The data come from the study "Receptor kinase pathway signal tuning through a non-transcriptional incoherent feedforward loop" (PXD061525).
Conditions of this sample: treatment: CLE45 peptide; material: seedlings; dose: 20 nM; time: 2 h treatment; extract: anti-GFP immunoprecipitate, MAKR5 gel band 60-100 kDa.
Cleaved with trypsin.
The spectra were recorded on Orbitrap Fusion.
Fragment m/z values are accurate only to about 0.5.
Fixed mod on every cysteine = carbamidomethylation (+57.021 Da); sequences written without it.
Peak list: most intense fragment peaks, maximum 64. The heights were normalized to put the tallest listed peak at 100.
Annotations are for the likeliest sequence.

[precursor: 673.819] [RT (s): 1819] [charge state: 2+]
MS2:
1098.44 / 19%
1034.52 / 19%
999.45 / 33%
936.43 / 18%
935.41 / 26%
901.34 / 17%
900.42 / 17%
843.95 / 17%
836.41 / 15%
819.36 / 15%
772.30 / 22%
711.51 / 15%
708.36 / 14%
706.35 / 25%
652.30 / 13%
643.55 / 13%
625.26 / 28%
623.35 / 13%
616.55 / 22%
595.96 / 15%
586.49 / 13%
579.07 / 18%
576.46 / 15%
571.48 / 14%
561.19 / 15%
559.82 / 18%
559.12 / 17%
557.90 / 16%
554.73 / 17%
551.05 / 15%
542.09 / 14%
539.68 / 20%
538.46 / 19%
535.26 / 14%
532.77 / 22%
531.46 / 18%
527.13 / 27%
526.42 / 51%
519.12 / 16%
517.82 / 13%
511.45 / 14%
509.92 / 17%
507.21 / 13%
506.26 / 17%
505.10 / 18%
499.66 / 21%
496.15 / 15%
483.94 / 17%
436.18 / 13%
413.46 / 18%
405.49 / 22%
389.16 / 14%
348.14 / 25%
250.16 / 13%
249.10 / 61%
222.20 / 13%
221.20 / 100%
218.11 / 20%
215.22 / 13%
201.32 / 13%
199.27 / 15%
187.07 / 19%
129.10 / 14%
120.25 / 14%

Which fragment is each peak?
218.11 y2 +AK, 496.15 y4 +YD, 772.30 y6 +EM(ox), 900.42 y7 +Q, 999.45 y8 +V, 1098.44 y9 +V, 623.35 y10++ +F, 249.10 b2 +TF, 348.14 b3 +V, 129.10 y1-H2O, 625.26 y5-H2O, 221.20 a2

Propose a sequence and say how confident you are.
TFVVQEM(ox)YDAK
ID confidence: 99%

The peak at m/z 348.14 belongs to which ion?
m/z 348.14 is due to b3, that is, the first 3 residues (TFV), charge 1+.

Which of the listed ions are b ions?
b2 and b3.